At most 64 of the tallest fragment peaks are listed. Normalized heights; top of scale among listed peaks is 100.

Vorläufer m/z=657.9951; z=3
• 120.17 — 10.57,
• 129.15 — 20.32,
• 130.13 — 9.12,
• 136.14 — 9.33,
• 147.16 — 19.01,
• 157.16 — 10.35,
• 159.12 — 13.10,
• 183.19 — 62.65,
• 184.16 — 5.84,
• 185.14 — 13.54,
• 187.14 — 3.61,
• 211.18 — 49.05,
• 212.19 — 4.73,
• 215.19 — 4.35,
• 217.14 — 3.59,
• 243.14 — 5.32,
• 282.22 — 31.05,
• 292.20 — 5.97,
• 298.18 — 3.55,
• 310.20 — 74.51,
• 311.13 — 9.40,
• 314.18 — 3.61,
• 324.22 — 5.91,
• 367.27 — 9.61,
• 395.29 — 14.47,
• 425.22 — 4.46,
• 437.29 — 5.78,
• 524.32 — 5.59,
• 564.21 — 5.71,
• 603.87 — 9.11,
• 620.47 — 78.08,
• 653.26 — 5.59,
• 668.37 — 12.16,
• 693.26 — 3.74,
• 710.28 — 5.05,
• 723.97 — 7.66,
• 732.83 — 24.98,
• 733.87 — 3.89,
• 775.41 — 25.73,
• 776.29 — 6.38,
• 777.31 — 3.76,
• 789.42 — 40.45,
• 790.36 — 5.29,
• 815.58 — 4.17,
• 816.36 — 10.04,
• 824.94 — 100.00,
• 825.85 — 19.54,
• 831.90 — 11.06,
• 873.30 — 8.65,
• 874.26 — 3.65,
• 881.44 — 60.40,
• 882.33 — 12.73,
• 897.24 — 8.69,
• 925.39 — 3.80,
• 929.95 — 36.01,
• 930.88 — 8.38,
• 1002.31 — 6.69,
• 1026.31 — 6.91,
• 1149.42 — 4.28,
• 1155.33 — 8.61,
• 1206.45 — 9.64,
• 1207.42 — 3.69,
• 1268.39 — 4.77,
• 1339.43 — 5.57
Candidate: IPLALEEGFEYREDYK (99%)
Modified residues: none
Error: +0.5 ppm
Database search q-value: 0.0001
Neutral mass: 1970.963 Da
Stretches of unproven order: F9-E10, R12-E13
Identified fragments:
immonium F 120.17
y1-H2O 129.15
immonium Y 136.14
y1 147.16
a2 183.19
b2 211.18
y2-H2O 292.20
y2 310.20
b3 324.22
a4 367.27
b4 395.29
y3 425.22
y6 2+ 437.29
y9 2+ 603.87
y15 3+ 620.47
y10 2+ 668.37
y5-NH3 693.26
y5 710.28
y11-H2O 2+ 723.97
y11 2+ 732.83
y12 2+ 789.42
y13-NH3 2+ or y13-H2O 2+ 816.36
y13 2+ 824.94
b14 2+ 831.90
y6 873.30
y6 isotope 874.26
y14 2+ 881.44
y15 2+ 929.95
y8 1149.42
y9 1206.45
y9 isotope 1207.42

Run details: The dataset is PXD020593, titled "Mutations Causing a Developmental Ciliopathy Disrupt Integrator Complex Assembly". Species listed for the study: Drosophila melanogaster and Homo sapiens. The study identifies INTS13 germline variants in families with an oral-facial-digital ciliopathy and tests how they affect Integrator complex assembly. These runs are affinity pull-downs from nuclear extracts of S2 cells expressing tagged wild-type INTS13, the two patient-derived INTS13 variants, or INTS15, compared with control pull-downs, to identify co-purifying Integrator subunits. Sample details: strain: S2. Protease: trypsin. The measurements were made on Orbitrap Fusion. Fragment masses are of low resolution, good to about 0.5 m/z.